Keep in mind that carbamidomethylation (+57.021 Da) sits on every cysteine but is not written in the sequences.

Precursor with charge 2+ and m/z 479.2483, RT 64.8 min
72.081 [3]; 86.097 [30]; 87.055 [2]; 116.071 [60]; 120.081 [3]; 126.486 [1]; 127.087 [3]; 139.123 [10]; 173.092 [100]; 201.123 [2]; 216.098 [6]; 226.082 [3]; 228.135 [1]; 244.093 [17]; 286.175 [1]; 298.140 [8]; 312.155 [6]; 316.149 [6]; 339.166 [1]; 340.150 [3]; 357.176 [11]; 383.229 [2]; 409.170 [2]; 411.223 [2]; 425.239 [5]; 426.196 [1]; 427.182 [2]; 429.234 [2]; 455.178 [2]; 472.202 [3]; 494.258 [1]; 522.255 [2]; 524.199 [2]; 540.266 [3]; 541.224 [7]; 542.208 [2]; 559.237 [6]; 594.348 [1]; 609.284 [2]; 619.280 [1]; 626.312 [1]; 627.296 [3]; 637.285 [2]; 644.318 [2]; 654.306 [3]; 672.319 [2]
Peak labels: 86.097 [imm(L/I)], 87.055 [a1], 116.071 [y1], 173.092 [y2], 201.123 [internal SL], 216.098 [a2], 226.082 [b2-18], 244.093 [b2], 286.175 [y3], 298.140 [internal IDS-18], 316.149 [internal IDS], 339.166 [b3-18], 340.150 [b3-17], 357.176 [b3], 429.234 [internal IDSL], 455.178 [b4-17], 472.202 [b4], 541.224 [b5-18], 542.208 [b5-17], 559.237 [b5], 654.306 [b6-18], 672.319 [b6]
Possible peptides: {"NEIDSLIGP": 0.99}
Chemical formula: C41H68N10O16; Calculated monoisotopic mass: 956.4815 Da; Explained intensity: 82%; Cleavages seen: 7 of 8; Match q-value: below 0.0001; Organism: Sordaria macrospora; Measured neutral mass: 956.482 Da

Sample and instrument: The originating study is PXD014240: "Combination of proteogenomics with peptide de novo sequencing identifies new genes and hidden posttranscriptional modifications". Organism(s): Sordaria macrospora. The sample: strain: R19027 (wild type); genotype: wild type; genome: PRJNA391581; material: mycelium; time: 7 days; medium: BMM liquid medium; method: trypsin digestion, pH 8. The peptides come from proteins digested with trypsin.